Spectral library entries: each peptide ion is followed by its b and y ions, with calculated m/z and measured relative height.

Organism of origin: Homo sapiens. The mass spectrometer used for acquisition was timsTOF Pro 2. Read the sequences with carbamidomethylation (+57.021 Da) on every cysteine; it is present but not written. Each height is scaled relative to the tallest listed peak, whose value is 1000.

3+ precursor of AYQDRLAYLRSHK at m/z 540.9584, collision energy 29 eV
235.108  352 (b(2)+)
363.166  544 (b(3)+)
478.193  423 (b(4)+)
494.290  423 (y(8)++)
527.305  284 (y(4)+)
572.341  326 (y(9)++)
625.836  645 (b(10)++)
629.854  536 (y(10)++)
634.294  444 (b(5)+)
640.389  326 (y(5)+)
669.352  770 (b(11)++)
693.884  1000 (y(11)++)
737.881  582 (b(12)++)
747.378  331 (b(6)+)
775.415  833 (y(12)++)
803.452  389 (y(6)+)
818.416  322 (b(7)+)
874.489  506 (y(7)+)
981.479  280 (b(8)+)
987.573  234 (y(8)+)

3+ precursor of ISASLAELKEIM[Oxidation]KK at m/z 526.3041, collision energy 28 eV
201.123  577 (b(2)+)
275.208  913 (y(2)+)
553.318  871 (y(9)++)
609.860  247 (y(10)++)
653.376  1000 (y(11)++)
1105.629  536 (y(9)+)
1218.713  273 (y(10)+)

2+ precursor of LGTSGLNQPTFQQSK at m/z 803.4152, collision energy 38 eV
234.145  343 (y(2)+)
272.160  95 (b(3)+)
362.203  414 (y(3)+)
490.262  278 (y(4)+)
529.298  805 (b(6)+)
637.330  456 (y(5)+)
643.341  769 (b(7)+)
738.378  556 (y(6)+)
771.400  349 (b(8)+)
835.431  1000 (y(7)+)
868.452  290 (b(9)+)
963.489  639 (y(8)+)
969.500  367 (b(10)+)
1077.532  521 (y(9)+)
1190.616  432 (y(10)+)
1244.627  349 (b(12)+)
1247.638  207 (y(11)+)
1372.686  592 (b(13)+)
1435.718  337 (y(13)+)

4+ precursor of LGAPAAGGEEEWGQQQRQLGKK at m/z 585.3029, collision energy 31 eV
275.208  160 (y(2)+)
332.229  209 (y(3)+)
339.203  233 (b(4)+)
410.240  176 (b(5)+)
445.313  267 (y(4)+)
481.277  117 (b(6)+)
493.299  291 (y(8)++)
538.298  105 (b(7)+)
557.328  371 (y(9)++)
573.372  207 (y(5)+)
585.839  781 (y(10)++)
595.320  255 (b(8)+)
678.878  1000 (y(11)++)
724.362  345 (b(9)+)
729.473  83 (y(6)+)
743.400  512 (y(12)++)
807.921  255 (y(13)++)
853.405  114 (b(10)+)
872.442  369 (y(14)++)
900.953  119 (y(15)++)
929.464  295 (y(16)++)
964.982  212 (y(17)++)
982.448  152 (b(11)+)
985.590  102 (y(8)+)
1000.501  343 (y(18)++)
1049.027  224 (y(19)++)
1170.670  157 (y(10)+)

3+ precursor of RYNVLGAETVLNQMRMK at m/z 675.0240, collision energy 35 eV
323.687  412 (b(5)++)
352.198  317 (b(6)++)
387.716  198 (b(7)++)
404.202  515 (y(6)++)
434.215  179 (b(3)+)
434.254  156 (y(3)+)
452.238  277 (b(8)++)
460.744  303 (y(7)++)
502.762  338 (b(9)++)
510.278  406 (y(8)++)
533.283  594 (b(4)+)
552.296  272 (b(10)++)
560.802  425 (y(9)++)
565.295  211 (y(4)+)
608.838  61 (b(11)++)
625.323  333 (y(10)++)
646.367  359 (b(5)+)
689.352  269 (y(12)++)
693.353  317 (y(5)+)
703.389  728 (b(6)+)
729.889  293 (b(13)++)
774.426  285 (b(7)+)
795.409  164 (b(14)++)
807.396  815 (y(6)+)
873.459  214 (b(15)++)
903.468  356 (b(8)+)
920.480  1000 (y(7)+)
938.980  274 (b(16)++)
1004.516  560 (b(9)+)
1019.549  29 (y(8)+)
1103.584  135 (b(10)+)
1120.597  182 (y(9)+)
1216.668  132 (b(11)+)
1249.639  98 (y(10)+)
1377.698  182 (y(12)+)

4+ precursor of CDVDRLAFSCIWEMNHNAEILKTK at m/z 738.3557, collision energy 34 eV
276.065  514 (b(2)+)
376.255  332 (y(3)+)
489.340  427 (y(4)+)
527.306  432 (y(9)++)
532.745  327 (b(9)++)
602.424  418 (y(5)+)
649.848  600 (y(11)++)
669.302  795 (b(11)++)
714.369  591 (y(12)++)
731.466  300 (y(6)+)
802.503  250 (y(7)+)
807.409  677 (y(13)++)
830.383  450 (b(7)+)
863.951  304 (y(14)++)
916.546  309 (y(8)+)
943.966  414 (y(15)++)
977.451  45 (b(8)+)
987.482  509 (y(16)++)
1053.605  396 (y(9)+)
1061.016  1000 (y(17)++)
1064.483  227 (b(9)+)
1224.514  345 (b(10)+)
1337.598  259 (b(11)+)

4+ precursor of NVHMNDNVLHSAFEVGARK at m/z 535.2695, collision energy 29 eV
265.674  305 (y(5)++)
303.214  362 (y(2)+)
351.178  313 (b(3)+)
356.148  387 (b(6)++)
374.251  254 (y(3)+)
413.169  203 (b(7)++)
431.272  1000 (y(4)+)
439.248  51 (y(8)++)
482.218  177 (b(4)+)
482.764  367 (y(9)++)
530.341  667 (y(5)+)
551.294  349 (y(10)++)
587.775  238 (b(10)++)
596.261  120 (b(5)+)
607.836  567 (y(11)++)
631.291  392 (b(11)++)
657.370  420 (y(12)++)
659.383  372 (y(6)+)
666.809  523 (b(12)++)
711.288  274 (b(6)+)
714.391  226 (y(13)++)
740.344  326 (b(13)++)
771.905  326 (y(14)++)
804.865  267 (b(14)++)
806.452  213 (y(7)+)
825.331  220 (b(7)+)
877.489  346 (y(8)+)
894.446  313 (y(16)++)
924.399  236 (b(8)+)
964.521  67 (y(9)+)
1012.510  169 (y(18)++)
1037.483  290 (b(9)+)
1101.580  231 (y(10)+)
1174.542  113 (b(10)+)
1261.574  246 (b(11)+)
1313.732  64 (y(12)+)

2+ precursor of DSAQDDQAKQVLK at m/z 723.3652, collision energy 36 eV
260.197  500 (y(2)+)
274.103  662 (b(3)+)
402.162  854 (b(4)+)
487.324  715 (y(4)+)
615.419  685 (y(5)+)
686.456  438 (y(6)+)
814.515  685 (y(7)+)
929.541  500 (y(8)+)
1044.568  1000 (y(9)+)
1087.465  446 (b(10)+)
1172.627  800 (y(10)+)
1186.533  423 (b(11)+)
1299.618  715 (b(12)+)

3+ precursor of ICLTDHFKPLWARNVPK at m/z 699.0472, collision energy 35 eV
274.122  904 (b(2)+)
387.206  662 (b(3)+)
435.751  74 (y(7)++)
508.255  676 (b(8)++)
540.819  838 (y(9)++)
613.324  853 (b(10)++)
613.378  662 (y(5)+)
678.401  971 (y(11)++)
684.415  919 (y(6)+)
706.363  699 (b(11)++)
740.340  691 (b(6)+)
746.930  794 (y(12)++)
804.444  191 (y(13)++)
819.932  956 (b(13)++)
854.968  1000 (y(14)++)
870.494  360 (y(7)+)
887.408  691 (b(7)+)
911.510  463 (y(15)++)
926.488  647 (b(15)++)
991.525  448 (y(16)++)
1080.631  699 (y(9)+)
1208.726  478 (y(10)+)

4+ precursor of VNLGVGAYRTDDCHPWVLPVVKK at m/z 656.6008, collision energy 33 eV
275.208  888 (y(2)+)
327.203  665 (b(3)+)
384.224  699 (b(4)+)
533.345  804 (y(9)++)
570.397  811 (y(5)+)
681.889  644 (y(11)++)
683.481  441 (y(6)+)
739.403  1000 (y(12)++)
779.857  769 (b(14)++)
782.550  923 (y(7)+)
847.440  853 (y(14)++)
968.629  769 (y(8)+)
970.957  629 (b(17)++)
1065.682  539 (y(9)+)
1071.052  420 (y(18)++)
1076.026  406 (b(19)++)
1125.560  315 (b(20)++)
1149.097  581 (y(20)++)

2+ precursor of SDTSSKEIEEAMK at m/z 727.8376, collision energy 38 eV
278.153  873 (y(2)+)
349.190  303 (y(3)+)
478.233  1000 (y(4)+)
606.273  255 (b(6)+)
607.276  362 (y(5)+)
720.360  133 (y(6)+)
735.316  840 (b(7)+)
848.400  298 (b(8)+)
849.402  468 (y(7)+)
977.442  160 (b(9)+)
977.497  64 (y(8)+)
1064.529  319 (y(9)+)
1106.485  575 (b(10)+)
1151.561  484 (y(10)+)
1177.522  138 (b(11)+)
1252.609  245 (y(11)+)
1308.562  202 (b(12)+)